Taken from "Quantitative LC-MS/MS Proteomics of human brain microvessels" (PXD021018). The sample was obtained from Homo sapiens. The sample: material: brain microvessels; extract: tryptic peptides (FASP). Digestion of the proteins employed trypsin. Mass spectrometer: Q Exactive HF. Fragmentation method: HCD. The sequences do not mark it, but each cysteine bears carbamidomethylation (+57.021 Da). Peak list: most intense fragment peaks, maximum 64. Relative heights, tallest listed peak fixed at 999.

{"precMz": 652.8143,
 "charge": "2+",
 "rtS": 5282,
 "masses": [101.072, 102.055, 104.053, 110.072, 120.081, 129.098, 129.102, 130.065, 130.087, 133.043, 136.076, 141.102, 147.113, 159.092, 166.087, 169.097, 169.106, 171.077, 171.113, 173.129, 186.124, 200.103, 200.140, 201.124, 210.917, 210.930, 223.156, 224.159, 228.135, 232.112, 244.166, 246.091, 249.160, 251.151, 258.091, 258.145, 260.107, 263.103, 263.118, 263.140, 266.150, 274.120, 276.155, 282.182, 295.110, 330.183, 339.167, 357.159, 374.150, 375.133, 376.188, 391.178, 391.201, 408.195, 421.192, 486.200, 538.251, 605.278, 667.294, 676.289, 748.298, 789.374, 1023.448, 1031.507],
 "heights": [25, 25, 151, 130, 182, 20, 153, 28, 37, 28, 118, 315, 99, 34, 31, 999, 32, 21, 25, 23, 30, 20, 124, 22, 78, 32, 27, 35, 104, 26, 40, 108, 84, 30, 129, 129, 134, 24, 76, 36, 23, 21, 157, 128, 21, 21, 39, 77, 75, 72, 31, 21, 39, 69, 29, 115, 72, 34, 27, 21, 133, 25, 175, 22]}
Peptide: PALPCVEFDEK
Posterior probability: 99%
Modifications: only the fixed ones
Chemical formula: C58H89N13O19S
Mass error: +1.7 ppm
Matched intensity: 61%
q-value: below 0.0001
From protein: Olfactomedin-like protein 3 (OLFML3, Q9NRN5)
Protein positions: 102-112
Species: Homo sapiens
Measured neutral mass: 1303.614 Da
Specificity: one end was not made by the enzyme
Matched peaks:
147.113  y1
276.155  y2
538.251  y4
667.294  y5
1023.448  y8
169.097  b2
282.182  b3
129.102  y1-H2O
130.087  y1-NH3
258.145  y2-H2O
141.102  a2
232.112  int CV-CO
258.091  int PC
260.107  int CV
263.103  int FD
357.159  int PCV
376.188  int VEF
486.200  int PCVE
748.298  int PCVEFD
102.055  imm. E
120.081  imm. F
133.043  imm. C(cam)